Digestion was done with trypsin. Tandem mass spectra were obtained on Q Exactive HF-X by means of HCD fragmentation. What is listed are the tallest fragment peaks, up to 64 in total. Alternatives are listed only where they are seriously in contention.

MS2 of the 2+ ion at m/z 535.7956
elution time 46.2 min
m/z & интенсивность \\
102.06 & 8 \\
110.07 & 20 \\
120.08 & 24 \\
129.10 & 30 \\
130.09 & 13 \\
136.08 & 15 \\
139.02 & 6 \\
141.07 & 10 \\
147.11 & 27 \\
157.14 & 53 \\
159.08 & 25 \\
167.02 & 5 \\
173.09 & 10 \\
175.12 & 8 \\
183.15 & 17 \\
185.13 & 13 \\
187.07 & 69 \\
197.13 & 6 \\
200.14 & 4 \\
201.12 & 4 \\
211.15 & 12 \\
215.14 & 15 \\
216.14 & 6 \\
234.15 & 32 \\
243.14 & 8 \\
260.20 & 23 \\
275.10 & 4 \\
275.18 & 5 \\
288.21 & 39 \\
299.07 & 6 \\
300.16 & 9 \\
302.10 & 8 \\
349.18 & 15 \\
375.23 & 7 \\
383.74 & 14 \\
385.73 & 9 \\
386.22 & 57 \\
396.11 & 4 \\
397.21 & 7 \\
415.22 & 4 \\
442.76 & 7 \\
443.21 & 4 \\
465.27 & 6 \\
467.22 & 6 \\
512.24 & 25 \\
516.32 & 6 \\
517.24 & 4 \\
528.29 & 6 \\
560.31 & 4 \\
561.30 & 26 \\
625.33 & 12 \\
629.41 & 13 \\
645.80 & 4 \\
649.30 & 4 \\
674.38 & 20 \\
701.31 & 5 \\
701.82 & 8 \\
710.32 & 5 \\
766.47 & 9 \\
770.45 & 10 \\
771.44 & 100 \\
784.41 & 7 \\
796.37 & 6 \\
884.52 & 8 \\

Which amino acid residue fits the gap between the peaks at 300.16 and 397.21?
The residue matching the gap of 97.05 is proline (P), residue mass 97.05.

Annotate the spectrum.
Imm-E 102.06 | y1-H2O 129.10 | y1-NH3 130.09 | y1 147.11 | a2 159.08 | int(LP-CO) 183.15 | b2 187.07 | int(LP) 211.15 | int(EL-CO) 215.14 | int(EL) 243.14 | y2 260.20 | b3 300.16 | int(GEN[Deamidated]) 302.10 | y3 375.23 | y7++ 386.22 | b4 397.21 | y8++ 442.76 | int(PLGEN[Deamidated]) 512.24 | y5 561.30 | int(PLGEN[Deamidated]L) 625.33 | y6 674.38 | y7 771.44 | y8 884.52

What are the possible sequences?
GELPLGEN[Deamidated]LK, secure

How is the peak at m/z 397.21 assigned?
The peak at m/z 397.21 comes from b4, that is, the first 4 residues (GELP), charge 1+.

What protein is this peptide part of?
2,3-bisphosphoglycerate-dependent phosphoglycerate mutase (gpmA, A0AB35G0W1, Leuconostoc gelidum), residues 151 to 160; it is shared, with other genes numbering 1.

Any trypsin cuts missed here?
Count: 0.

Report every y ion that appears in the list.
y1, y2, y3, y5, y6, y7 and y8.